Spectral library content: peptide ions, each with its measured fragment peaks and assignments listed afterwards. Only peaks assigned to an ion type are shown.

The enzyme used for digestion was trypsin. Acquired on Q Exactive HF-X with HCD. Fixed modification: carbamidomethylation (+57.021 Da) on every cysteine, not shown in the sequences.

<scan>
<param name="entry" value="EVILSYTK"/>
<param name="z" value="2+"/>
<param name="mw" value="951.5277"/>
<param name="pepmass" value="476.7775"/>
<m_z>102.057 129.104 130.088 136.078 147.115 199.183 201.126 211.111 227.178 229.121 248.164 251.106 324.196 411.229 498.262 611.348 724.434</m_z>
<intensity>13.8 30.0 19.8 95.1 37.5 31.6 98.9 15.9 15.3 34.8 47.6 11.7 15.0 24.9 100.0 90.9 57.7</intensity>
<assignment>"a1" "y1-H2O" "y1-NH3" "Y immonium" "y1" "int. IL-CO" "a2" "b2-H2O" "int. IL" "b2" "y2" "int. SY" "b3-H2O" "y3" "y4" "y5" "y6"</assignment>
</scan>
Match probability: 99%

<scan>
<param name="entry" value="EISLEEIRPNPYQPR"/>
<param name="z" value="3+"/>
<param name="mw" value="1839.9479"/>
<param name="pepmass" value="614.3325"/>
<m_z>102.057 173.131 201.126 215.142 225.126 243.137 255.149 259.096 272.175 312.160 330.171 399.243 425.246 514.282 570.826 626.344 626.837 635.347 660.357 690.864 691.363 699.870 756.412 791.421 799.929 856.464 871.456</m_z>
<intensity>3.8 20.7 8.6 65.8 7.7 13.9 4.4 2.1 2.9 13.4 5.4 2.0 2.6 9.4 30.2 3.2 2.5 36.8 5.2 9.3 10.0 83.8 21.2 2.9 100.0 2.3 11.3</intensity>
<assignment>"a1" "int. IS-CO" "int. IS" "a2" "b2-H2O" "b2" "y2-NH3" "int. EE" "y2" "b3-H2O" "b3" "int. EIR" "b4-H2O" "y8++" "y9++" "y10-H2O++" "y10-NH3++" "y10++" "y5" "y11-H2O++" "y11-NH3++" "y11++" "y12++" "y13-NH3++" "y13++" "y14++" "y7"</assignment>
</scan>
Match probability: 99%

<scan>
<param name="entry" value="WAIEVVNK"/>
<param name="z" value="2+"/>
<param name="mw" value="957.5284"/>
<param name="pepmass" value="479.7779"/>
<m_z>129.104 130.088 147.115 159.094 201.126 229.121 230.132 258.127 261.160 371.212 588.343 701.429</m_z>
<intensity>21.4 16.8 21.0 7.8 16.5 6.5 57.9 85.3 40.4 9.8 56.7 100.0</intensity>
<assignment>"y1-H2O" "y1-NH3" "y1" "W immonium" "int. EV-CO" "int. EV" "a2" "b2" "y2" "b3" "y5" "y6"</assignment>
</scan>
Match probability: 90%